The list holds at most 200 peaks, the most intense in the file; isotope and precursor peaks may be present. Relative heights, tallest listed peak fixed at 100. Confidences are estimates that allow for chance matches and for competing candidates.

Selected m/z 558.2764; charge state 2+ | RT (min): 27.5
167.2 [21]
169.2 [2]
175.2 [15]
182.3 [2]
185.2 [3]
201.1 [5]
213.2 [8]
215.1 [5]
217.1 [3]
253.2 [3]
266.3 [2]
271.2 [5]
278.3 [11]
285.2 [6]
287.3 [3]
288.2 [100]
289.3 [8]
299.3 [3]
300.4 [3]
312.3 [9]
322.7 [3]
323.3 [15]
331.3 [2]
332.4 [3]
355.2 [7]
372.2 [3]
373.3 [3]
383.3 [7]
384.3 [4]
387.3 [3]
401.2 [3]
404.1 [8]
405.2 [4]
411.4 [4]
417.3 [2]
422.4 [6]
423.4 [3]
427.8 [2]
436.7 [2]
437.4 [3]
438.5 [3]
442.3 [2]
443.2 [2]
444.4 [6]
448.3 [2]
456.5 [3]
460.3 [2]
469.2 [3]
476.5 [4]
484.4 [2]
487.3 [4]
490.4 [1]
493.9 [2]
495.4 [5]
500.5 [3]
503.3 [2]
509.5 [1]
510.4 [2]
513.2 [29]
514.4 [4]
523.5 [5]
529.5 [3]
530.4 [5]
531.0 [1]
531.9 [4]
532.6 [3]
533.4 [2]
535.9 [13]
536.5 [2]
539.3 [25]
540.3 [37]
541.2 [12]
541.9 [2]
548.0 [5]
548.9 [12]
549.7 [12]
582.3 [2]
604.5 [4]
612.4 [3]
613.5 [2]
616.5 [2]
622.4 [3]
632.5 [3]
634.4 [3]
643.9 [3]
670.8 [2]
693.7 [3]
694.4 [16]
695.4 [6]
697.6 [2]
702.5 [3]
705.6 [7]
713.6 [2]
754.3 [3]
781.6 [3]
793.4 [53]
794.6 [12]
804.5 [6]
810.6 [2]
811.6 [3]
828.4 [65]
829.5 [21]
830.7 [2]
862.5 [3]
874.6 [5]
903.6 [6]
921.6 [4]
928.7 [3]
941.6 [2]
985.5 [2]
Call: [Carbamidomethyl]-HKVC[Carbamidomethyl]MDLR
Posterior probability: 0.50
Other possibilities: H[Carbamidomethyl]KVC[Carbamidomethyl]MDLR [0.30]; HK[Carbamidomethyl]VC[Carbamidomethyl]MDLR [0.05]
The peaks do not settle the modification site.
Protein: Troponin I, fast skeletal muscle (Tnni2, P13412)
Position in protein: 131-138
Protein's organism: Mus musculus
Peak identities (best match): 167.2 (a1) | 175.2 (y1) | 288.2 (y2) | 323.3 (b2) | 422.4 (b3) | 582.3 (b4) | 694.4 (y5) | 793.4 (y6) | 794.6 (y6 iso1) | 828.4 (b6) | 829.5 (b6 iso1) | 903.6 (y7-H2O) | 921.6 (y7)

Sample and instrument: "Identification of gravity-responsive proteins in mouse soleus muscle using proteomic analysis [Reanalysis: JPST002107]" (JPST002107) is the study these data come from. The sample material stems from Mus musculus. Proteins were digested with trypsin. Run on LTQ Orbitrap Elite, fragmented with CID. The fragment scans are low resolution (about ±0.5 m/z).